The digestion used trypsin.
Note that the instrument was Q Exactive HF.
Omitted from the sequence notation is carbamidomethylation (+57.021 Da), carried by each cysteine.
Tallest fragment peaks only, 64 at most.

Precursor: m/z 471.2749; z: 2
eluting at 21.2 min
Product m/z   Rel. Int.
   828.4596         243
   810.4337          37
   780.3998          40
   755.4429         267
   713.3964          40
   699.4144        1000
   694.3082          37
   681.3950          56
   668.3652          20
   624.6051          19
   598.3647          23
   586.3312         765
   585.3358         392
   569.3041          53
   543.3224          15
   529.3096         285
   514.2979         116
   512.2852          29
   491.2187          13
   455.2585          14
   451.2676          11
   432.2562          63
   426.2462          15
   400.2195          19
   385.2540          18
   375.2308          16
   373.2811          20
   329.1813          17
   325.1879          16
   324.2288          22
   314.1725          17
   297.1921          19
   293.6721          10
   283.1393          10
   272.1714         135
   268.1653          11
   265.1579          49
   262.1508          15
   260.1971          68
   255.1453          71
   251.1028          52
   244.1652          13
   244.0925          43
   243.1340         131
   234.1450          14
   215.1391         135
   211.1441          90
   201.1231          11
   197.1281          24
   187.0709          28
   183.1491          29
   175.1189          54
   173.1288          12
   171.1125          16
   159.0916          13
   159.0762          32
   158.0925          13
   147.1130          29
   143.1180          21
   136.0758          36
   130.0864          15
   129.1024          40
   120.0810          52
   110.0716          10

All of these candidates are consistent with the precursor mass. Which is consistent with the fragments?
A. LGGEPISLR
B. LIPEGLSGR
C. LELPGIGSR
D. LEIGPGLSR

Best fit: D
Counting the matched b and y ions gives 4 for A, 4 for B, 8 for C and 11 for D.

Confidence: very strong
Peak annotations: y7 (699.4144), y6 (586.3312), y5 (529.3096), y8 (828.4596), a2 (215.1391), b2 (243.1340), y4 (432.2562), y1 (175.1189), y6-NH3 (569.3041), y5++ (265.1579), y5-NH3 (512.2852), internal-IG-CO (143.1180), internal-IG (171.1125), internal-IGPG (325.1879), y3 (375.2308), y2 (262.1508), y1-NH3 (158.0925), internal-LS-CO (173.1288), internal-IGP (268.1653), internal-LS (201.1231), y6++ (293.6721)